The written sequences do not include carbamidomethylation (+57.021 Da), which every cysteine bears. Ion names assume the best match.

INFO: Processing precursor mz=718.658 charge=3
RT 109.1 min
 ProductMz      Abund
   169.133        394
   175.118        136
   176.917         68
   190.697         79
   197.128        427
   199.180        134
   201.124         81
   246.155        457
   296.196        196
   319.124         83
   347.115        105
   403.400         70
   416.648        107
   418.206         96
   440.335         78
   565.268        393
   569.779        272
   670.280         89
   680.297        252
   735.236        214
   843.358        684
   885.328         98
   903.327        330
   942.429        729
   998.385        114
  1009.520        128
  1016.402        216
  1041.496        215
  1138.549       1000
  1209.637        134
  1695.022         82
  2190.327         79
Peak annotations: 175.118 = y1, 246.155 = y2, 418.206 = y4, 565.268 = y5, 680.297 = y6, 843.358 = y7, 942.429 = y8, 1041.496 = y9, 1138.549 = y10, 569.779 = y10 2+, 347.115 = b2, 735.236 = b6, 903.327 = b8, 1016.402 = b9, 319.124 = a2, 169.133 = internal PV-CO, 197.128 = internal PV, 296.196 = internal PVV
Hits:
  CWTDN(deam)GPALPVVYDFGDAR [high]
Elemental formula: C96H136N24O31S
Theoretical neutral mass: 2152.9524 Da
Matched intensity: 82%

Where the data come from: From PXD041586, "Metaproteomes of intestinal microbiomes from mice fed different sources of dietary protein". Proteins were digested with trypsin. Precursors were fragmented using HCD; instrument: Q Exactive HF.